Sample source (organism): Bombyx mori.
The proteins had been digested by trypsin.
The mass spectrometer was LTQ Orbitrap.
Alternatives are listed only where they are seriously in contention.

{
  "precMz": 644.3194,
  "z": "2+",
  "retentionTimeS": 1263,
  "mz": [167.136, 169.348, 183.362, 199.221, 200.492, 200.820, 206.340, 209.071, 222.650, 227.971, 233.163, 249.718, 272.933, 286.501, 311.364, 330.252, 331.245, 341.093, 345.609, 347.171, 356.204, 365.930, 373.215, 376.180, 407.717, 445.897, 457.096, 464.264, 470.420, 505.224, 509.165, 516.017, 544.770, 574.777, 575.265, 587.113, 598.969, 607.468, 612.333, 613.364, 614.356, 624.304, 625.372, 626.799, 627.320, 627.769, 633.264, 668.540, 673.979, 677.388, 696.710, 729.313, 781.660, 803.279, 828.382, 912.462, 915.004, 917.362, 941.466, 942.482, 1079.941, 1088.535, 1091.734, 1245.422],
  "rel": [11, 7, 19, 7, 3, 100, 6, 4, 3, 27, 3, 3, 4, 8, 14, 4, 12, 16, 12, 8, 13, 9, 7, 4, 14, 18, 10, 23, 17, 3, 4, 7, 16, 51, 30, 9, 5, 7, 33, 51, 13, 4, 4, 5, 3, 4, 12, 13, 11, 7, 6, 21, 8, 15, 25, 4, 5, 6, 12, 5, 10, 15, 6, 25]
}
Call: AQFIVSHEGGDK [0.90]
Elemental formula: C56H86N16O19
Theoretical neutral mass: 1286.6255 Da
Explained intensity: 13%
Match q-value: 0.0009
Species: Bombyx mori
Peaks accounted for:
| m/z | ion |
|---|---|
| 347.171 | b3 |
| 376.180 | y4 |
| 505.224 | y5 |
| 544.770 | y10(2+) |
| 729.313 | y7 |
| 828.382 | y8 |
| 912.462 | b8 |
| 941.466 | y9 |
| 1088.535 | y10 |